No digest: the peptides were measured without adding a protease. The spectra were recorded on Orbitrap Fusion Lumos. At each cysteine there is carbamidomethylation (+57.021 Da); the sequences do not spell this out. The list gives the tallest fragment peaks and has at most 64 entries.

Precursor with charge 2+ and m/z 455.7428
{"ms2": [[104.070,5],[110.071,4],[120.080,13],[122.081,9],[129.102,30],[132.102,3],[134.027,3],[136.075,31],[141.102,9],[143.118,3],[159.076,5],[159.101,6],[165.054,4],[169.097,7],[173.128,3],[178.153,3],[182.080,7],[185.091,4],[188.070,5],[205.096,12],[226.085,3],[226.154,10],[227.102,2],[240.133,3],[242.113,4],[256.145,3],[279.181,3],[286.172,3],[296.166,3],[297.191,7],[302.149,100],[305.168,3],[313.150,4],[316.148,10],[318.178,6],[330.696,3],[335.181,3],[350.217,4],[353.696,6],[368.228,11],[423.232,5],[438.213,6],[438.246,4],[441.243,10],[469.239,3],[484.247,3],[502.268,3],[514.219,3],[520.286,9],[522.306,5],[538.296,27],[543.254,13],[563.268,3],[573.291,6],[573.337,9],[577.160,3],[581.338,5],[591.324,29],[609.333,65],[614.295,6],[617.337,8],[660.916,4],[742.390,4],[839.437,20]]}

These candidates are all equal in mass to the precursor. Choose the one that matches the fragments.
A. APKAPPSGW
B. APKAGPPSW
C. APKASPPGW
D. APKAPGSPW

APKAPGSPW, labeled D. Matched b and y ion counts: 9 for A, 10 for B, 9 for C and 13 for D.

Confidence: 0.99
Ion assignments: 302.149 is y2, 609.333 is b7, 591.324 is b7-H2O, 538.296 is int(PKAPGS), 839.437 is y8, 543.254 is y5, 205.096 is y1, 368.228 is b4, 226.154 is int(PK), 141.102 is a2, 297.191 is b3, 169.097 is b2, 353.696 is b8^2, 614.295 is y6, 581.338 is a7, 522.306 is b6, 742.390 is y7, 242.113 is int(PGS), 185.091 is int(SP), 313.150 is int(APGS), 350.217 is b4-H2O, 296.166 is b7-H2O^2, 279.181 is b3-H2O, 305.168 is b7^2